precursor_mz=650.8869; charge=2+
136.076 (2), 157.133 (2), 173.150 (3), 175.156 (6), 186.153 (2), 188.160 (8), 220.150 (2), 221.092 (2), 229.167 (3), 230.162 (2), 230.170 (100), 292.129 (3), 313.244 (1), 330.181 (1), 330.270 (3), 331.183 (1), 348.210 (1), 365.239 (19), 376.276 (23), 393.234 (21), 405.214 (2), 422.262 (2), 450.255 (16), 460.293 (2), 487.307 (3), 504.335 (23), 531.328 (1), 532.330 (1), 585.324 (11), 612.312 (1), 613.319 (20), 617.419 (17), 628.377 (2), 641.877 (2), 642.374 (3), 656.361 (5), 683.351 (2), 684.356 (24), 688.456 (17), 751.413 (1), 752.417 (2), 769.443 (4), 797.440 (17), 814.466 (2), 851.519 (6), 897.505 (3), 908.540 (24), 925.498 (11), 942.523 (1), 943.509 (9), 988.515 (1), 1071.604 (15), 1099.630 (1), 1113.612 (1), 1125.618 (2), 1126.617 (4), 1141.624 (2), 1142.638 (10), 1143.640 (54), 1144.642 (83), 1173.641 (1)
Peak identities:
376.28	y1 +K(tmt)
504.34	y2 +Q
617.42	y3 +L
688.46	y4 +A
851.52	y5 +Y
908.54	y6 +G
393.23	b1 +(tmt)-Y
450.26	b2 +G
613.32	b3 +Y
684.36	b4 +A
797.44	b5 +L
925.50	b6 +Q
487.31	y2-NH3
365.24	a1
422.26	a2
585.32	a3
656.36	a4
769.44	a5
897.51	a6
641.88	precursor-H2O^2
642.37	precursor-NH3^2
221.09	int GY
292.13	int GYA
405.21	int GYAL
136.08	immonium Y
230.17	intact tag
Peptide: (tmt)-YGYALQK(tmt) [99%]
Modifications: a TMT 6/10/11-plex tag on the N-terminus and a TMT 6/10/11-plex tag on K7 | Formula: C56[13C]8H99N11[15N]2O15 | Calculated mass: 1299.7593 Da | Error: -0.0 ppm | Explained intensity: 61% | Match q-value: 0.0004 | Neutral mass: 1299.759 Da | Order taken from the database: none

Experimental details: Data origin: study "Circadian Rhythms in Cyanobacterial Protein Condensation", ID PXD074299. The sample was obtained from Synechococcus elongatus PCC 7942 = FACHB-805. Sample details: strain: PCC 7942; time: dusk; extract: soluble supernatant fraction. Digestion was done with trypsin. How were the spectra acquired? On Orbitrap Fusion Lumos, using HCD.